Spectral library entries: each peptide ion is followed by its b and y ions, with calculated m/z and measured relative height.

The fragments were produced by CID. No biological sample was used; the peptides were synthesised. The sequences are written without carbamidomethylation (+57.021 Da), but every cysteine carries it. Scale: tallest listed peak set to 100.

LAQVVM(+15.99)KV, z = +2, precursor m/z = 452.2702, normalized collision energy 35
185.128=40 = b2
246.181=21 = y2
313.187=41 = b3
360.210=73 = y6 2+
393.217=100 = y3
395.728=9 = y7 2+
412.255=31 = b4
492.285=67 = y4
511.324=23 = b5
591.353=72 = y5
658.359=25 = b6
719.412=70 = y6
786.454=24 = b7
790.449=12 = y7

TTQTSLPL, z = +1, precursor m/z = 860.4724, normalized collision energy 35
331.161=2 = b3
342.239=1 = y3
432.209=1 = b4
519.241=2 = b5
632.325=100 = b6
658.377=2 = y6

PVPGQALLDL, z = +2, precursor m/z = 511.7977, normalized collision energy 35
197.128=6 = b2
247.129=53 = y2
351.203=1 = b4
360.213=66 = y3
473.297=56 = y4
479.261=33 = b5
544.334=24 = y5
550.298=58 = b6
663.382=100 = b7
672.393=2 = y6
729.414=1 = y7
776.466=89 = b8
826.467=11 = y8
891.493=47 = b9

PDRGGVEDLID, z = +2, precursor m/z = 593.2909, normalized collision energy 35
247.129=6 = y2
356.175=6 = b7 2+
360.213=1 = y3
369.188=2 = b3
413.688=28 = b8 2+
470.230=100 = b9 2+
475.240=1 = y4
483.231=2 = b5
526.772=47 = b10 2+
544.765=2 = y10 2+
582.299=5 = b6
711.342=12 = b7
826.369=14 = b8
939.453=48 = b9